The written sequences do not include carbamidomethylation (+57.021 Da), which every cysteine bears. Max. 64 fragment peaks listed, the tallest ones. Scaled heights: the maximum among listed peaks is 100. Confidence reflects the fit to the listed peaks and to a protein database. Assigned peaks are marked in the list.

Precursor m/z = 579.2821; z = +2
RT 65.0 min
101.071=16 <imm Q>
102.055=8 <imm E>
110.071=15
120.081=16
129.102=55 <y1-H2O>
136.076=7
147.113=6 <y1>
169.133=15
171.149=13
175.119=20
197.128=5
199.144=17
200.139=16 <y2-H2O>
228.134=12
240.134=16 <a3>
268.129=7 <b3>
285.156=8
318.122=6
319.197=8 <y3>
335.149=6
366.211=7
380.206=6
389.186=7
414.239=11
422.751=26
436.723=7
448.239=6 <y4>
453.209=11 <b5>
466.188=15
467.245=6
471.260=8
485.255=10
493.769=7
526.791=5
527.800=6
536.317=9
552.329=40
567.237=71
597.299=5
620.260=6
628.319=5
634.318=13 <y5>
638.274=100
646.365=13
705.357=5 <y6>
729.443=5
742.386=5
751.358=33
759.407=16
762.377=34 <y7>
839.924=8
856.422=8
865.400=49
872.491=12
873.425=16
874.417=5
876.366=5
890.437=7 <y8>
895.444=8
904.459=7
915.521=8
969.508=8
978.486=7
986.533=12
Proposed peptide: (pyro)-QGVQGAWETAK
Certainty: 90%
Mods: cyclisation to pyroglutamate on the N-terminus | Formula: C51H76N14O17 | Mass error: -1.4 ppm | Bonds covered: 7 of 10 | Residues whose order the peaks leave open: Q1-V3, T9-A10
Probable second peptide in the scan: KMEKELINLATMCR, charge 3, m/z 579.63; its peaks: 175.119 y1 | 335.149 y2 | 389.186 b3 | 466.188 y3 | 567.237 y4 | 638.274 y5 | 751.358 y6 | 759.407 b6 | 865.400 y7 | 872.491 b7 | 978.486 y8 | 986.533 b8

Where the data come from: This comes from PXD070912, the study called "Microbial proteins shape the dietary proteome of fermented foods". Enzyme: trypsin. Precursors were fragmented using HCD; instrument: Orbitrap Exploris 480.